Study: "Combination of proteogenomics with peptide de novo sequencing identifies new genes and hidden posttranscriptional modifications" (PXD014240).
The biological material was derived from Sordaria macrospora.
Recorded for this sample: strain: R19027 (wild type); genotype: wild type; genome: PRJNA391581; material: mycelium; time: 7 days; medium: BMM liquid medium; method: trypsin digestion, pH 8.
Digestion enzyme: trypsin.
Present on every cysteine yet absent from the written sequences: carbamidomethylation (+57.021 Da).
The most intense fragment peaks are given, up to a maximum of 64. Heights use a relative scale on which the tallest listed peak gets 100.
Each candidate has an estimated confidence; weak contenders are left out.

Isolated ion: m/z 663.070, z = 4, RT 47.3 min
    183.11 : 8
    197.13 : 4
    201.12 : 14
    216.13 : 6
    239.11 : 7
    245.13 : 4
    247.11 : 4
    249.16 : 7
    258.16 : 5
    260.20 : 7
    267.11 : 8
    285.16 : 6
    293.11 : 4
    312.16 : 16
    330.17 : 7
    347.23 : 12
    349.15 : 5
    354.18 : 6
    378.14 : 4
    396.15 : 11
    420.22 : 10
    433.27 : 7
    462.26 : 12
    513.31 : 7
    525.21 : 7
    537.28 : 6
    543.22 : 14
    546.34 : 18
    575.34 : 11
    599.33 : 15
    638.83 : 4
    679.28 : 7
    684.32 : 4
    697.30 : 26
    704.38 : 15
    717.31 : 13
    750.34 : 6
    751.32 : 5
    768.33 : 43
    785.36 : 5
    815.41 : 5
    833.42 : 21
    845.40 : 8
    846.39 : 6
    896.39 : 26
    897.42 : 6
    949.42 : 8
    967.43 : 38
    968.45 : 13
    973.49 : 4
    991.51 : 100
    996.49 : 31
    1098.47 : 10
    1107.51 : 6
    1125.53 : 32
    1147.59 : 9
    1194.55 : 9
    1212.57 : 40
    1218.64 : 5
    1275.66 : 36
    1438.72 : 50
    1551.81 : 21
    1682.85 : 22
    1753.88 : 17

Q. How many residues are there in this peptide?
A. Residue count: 24.

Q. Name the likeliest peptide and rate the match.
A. EHEFPGAQAMLYGAGVPNKDMMKK
Estimated confidence: 95%

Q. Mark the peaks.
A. a2 at 239.11 | internal ML at 245.13 | b2 at 267.11 | internal GAGV at 285.16 | b6²⁺ at 349.15 | internal PGAQ at 354.18 | b3-H2O at 378.14 | b3 at 396.15 | b4-H2O at 525.21 | y4 at 537.28 | b4 at 543.22 | b6-H2O at 679.28 | b6 at 697.30 | internal PNKDMM at 717.31 | b7 at 768.33 | b8 at 896.39 | b9-H2O at 949.42 | b9 at 967.43 | y8 at 991.51 | y19-H2O²⁺ at 996.49 | b10 at 1098.47 | y10 at 1147.59 | y11 at 1218.64 | y12 at 1275.66 | y13 at 1438.72 | y14 at 1551.81 | y15 at 1682.85 | y16 at 1753.88

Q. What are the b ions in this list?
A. b2, b3, b4, b6, b7, b8, b9 and b10.

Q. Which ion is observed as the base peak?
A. m/z 991.51, ion y8, the last 8 residues (PNKDMMKK), charge 1+.

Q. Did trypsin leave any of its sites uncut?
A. Missed sites: 2, after K19 and K23.

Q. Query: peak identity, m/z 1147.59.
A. m/z 1147.59 corresponds to y10, i.e. the last 10 residues (GVPNKDMMKK), charge 1+.